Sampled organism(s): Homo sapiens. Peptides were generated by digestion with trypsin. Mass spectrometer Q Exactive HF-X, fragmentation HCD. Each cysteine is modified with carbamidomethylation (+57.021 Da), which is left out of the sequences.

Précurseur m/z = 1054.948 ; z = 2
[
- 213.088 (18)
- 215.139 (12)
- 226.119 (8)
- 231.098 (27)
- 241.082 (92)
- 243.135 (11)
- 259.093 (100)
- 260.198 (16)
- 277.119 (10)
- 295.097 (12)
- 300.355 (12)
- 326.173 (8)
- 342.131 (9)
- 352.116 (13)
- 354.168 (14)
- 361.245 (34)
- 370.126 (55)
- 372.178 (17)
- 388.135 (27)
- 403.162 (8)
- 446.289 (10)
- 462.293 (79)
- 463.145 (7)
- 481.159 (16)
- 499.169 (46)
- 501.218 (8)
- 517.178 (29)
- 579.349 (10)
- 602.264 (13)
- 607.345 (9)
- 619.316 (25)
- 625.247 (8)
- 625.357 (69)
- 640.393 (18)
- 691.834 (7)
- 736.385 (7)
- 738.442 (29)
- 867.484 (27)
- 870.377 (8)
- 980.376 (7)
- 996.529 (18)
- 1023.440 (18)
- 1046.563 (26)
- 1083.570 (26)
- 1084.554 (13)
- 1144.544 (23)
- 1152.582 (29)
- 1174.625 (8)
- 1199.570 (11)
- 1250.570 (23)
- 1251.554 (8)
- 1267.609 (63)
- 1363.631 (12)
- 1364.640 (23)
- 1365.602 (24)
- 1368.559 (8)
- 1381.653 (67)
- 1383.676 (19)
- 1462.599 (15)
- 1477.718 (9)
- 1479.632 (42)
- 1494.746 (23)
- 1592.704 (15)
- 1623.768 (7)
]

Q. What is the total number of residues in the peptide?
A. Its length is 17 residues.

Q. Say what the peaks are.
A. {"259.093": "b2", "241.082": "b2-H2O", "462.293": "y4", "625.357": "y5", "1381.653": "y12-H3PO4", "1267.609": "y11-H3PO4", "370.126": "b3-H2O", "499.169": "b4-H2O", "1479.632": "y12", "361.245": "y3", "517.178": "b4", "1152.582": "y10-H3PO4", "738.442": "y6", "231.098": "a2", "388.135": "b3", "867.484": "y7", "1083.570": "y9", "1494.746": "y13-H3PO4", "1250.570": "y10", "996.529": "y8", "372.178": "internal EEL", "260.198": "y2", "1592.704": "y13", "1462.599": "y12-NH3", "354.168": "internal EEL-H2O", "215.139": "internal TI", "243.135": "internal EL", "607.345": "y5-H2O", "501.218": "internal EEEL", "1623.768": "y14-H3PO4"}

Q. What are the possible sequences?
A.
  EEEELNDS[Phospho]SEELYTTIK, probability 90%
  EEEELNDSS[Phospho]EELYTTIK, probability 5%